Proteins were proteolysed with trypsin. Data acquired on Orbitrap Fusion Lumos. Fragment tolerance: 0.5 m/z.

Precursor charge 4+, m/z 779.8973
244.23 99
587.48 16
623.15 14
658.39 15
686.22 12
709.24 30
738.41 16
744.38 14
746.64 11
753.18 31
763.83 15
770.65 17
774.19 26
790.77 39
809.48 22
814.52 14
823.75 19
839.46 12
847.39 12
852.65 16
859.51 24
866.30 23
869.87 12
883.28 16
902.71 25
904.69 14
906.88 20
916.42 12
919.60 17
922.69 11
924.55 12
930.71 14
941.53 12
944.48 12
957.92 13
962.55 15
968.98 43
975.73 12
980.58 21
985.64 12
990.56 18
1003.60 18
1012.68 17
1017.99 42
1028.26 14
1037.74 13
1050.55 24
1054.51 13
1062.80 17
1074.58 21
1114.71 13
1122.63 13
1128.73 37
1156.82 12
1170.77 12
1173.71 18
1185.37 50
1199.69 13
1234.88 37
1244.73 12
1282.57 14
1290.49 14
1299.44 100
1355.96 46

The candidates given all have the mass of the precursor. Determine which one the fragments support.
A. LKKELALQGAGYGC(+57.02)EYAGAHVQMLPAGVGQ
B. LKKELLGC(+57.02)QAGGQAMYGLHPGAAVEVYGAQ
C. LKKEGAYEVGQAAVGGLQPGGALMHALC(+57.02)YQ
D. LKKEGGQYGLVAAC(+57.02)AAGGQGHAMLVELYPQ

D, which is LKKEGGQYGLVAAC(+57.02)AAGGQGHAMLVELYPQ. How many b and y ions does each candidate match? 6 for A, 4 for B, 6 for C and 24 for D.

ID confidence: high, 99%
What each peak is:
244.23	y2
587.48	b11++
623.15	b12++
658.39	b13++
709.24	b22+++
738.41	b14++
753.18	b23+++
774.19	b15++
790.77	b24+++
809.48	b16++
823.75	b25+++
930.71	b19++
944.48	b9-NH3
1074.58	b10
1128.73	b23++
1173.71	b11
1185.37	b24++
1234.88	b25++
1244.73	b12
1299.44	b26++
1355.96	b27++